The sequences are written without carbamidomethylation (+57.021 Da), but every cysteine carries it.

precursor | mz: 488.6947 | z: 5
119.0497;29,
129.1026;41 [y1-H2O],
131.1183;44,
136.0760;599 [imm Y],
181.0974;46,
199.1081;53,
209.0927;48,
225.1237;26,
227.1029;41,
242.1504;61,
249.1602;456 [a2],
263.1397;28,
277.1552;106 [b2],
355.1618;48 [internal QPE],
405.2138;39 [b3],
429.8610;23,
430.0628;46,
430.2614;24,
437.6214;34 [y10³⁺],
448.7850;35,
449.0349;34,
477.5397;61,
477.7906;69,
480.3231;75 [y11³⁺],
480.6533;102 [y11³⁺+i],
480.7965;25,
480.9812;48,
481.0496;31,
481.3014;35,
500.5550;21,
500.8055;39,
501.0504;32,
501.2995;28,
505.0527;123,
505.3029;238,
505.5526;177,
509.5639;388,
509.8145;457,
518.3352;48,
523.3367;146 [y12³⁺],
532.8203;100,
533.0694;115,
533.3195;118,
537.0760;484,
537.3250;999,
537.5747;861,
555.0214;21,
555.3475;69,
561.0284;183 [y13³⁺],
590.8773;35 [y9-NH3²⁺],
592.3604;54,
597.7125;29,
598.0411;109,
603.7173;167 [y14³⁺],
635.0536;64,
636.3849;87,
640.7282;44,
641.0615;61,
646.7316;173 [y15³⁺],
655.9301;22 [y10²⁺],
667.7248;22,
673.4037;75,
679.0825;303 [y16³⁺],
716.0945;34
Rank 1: YLQPEQIEKIWLRLRGLRK - probable, 90%
Modified residues: none | Elemental formula: C113H187N33O27 | Theoretical neutral mass: 2438.4274 Da | Share of listed intensity explained: 31% | Cleavages seen: 8 of 18 | Taxon: Homo sapiens | Neutral mass: 2438.437 Da

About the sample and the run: The sample is from Homo sapiens. The enzyme used for digestion was trypsin. For these spectra the fragmentation method was HCD.